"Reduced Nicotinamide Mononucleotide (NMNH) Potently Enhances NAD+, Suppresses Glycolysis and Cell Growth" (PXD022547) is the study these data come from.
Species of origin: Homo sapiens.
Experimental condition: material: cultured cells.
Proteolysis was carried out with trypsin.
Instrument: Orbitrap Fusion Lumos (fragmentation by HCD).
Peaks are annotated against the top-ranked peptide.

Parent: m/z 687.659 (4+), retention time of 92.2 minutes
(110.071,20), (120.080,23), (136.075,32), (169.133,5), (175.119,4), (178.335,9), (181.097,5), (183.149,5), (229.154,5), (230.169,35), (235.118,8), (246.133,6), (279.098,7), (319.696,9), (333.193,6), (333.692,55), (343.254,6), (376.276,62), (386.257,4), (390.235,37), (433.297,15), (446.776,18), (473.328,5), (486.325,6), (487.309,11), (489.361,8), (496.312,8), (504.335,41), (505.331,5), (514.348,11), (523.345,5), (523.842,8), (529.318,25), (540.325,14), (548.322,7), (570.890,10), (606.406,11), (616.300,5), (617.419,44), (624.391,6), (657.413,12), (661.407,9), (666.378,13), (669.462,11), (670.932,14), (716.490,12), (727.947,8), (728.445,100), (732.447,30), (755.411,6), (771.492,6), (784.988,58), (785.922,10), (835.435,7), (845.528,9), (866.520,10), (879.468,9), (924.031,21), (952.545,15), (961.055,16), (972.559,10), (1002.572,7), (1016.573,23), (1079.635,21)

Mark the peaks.
Imm-Y at 136.075, cleaved tag at 230.169, int(YD) at 279.098, b1 at 343.254, y1 at 376.276, y2-H2O at 486.325, y2-NH3 at 487.309, y2 at 504.335, b5²⁺ at 514.348, b6²⁺ at 570.890, b7²⁺ at 606.406, y3 at 617.419, int(K[TMT6plex]DLA) at 657.413, b8²⁺ at 670.932, y4 at 716.490, b9²⁺ at 728.445, b10²⁺ at 784.988, b11²⁺ at 866.520, b12²⁺ at 924.031, b13²⁺ at 952.545, b14²⁺ at 1016.573

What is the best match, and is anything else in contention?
{"[TMT6plex]-IIVK[TMT6plex]DLAEDLYDGQVLQK[TMT6plex]": "99%"}